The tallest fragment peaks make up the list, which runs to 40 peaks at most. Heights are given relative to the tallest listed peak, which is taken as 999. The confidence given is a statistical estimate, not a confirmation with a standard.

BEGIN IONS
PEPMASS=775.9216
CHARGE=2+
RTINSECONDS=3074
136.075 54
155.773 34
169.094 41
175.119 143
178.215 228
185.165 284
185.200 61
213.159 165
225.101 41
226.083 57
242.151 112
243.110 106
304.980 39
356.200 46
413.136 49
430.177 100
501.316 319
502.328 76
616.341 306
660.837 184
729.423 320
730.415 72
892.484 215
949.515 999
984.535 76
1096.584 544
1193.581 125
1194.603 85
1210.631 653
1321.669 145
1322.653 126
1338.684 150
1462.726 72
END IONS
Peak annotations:
175.119,y_1
501.316,y_4
616.341,y_5
729.423,y_6
892.484,y_7
949.515,y_8
1096.584,y_9
1210.631,y_10
1338.684,y_11
213.159,b_2
1193.581,y_10-17
1321.669,y_11-17
660.837,y_11-18^2+
185.165,a_2
242.151,internal LQ
243.110,internal QN
136.075,imm(Y)
Hits: {"VLQNFGYLDLNVR": 0.99}
Mods: none; Formula: C71H111N19O20; Calculated monoisotopic mass: 1549.8253 Da; Precursor error: +2.2 ppm; Matched intensity: 80%; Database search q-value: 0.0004; Protein: Uncharacterized protein (I4F81_003829, A0ACC3BU13); Observed mass: 1549.829 Da

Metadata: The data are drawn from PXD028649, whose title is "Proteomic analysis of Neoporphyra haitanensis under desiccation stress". The sample analysed here came from Pyropia haitanensis. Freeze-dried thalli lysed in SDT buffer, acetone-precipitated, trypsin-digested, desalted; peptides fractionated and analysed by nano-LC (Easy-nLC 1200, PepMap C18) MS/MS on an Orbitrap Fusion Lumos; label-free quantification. Conditions of this sample: material: thalli; treatment: hydrated (control). Proteins were proteolysed with trypsin. Measured on Orbitrap Fusion Lumos (HCD).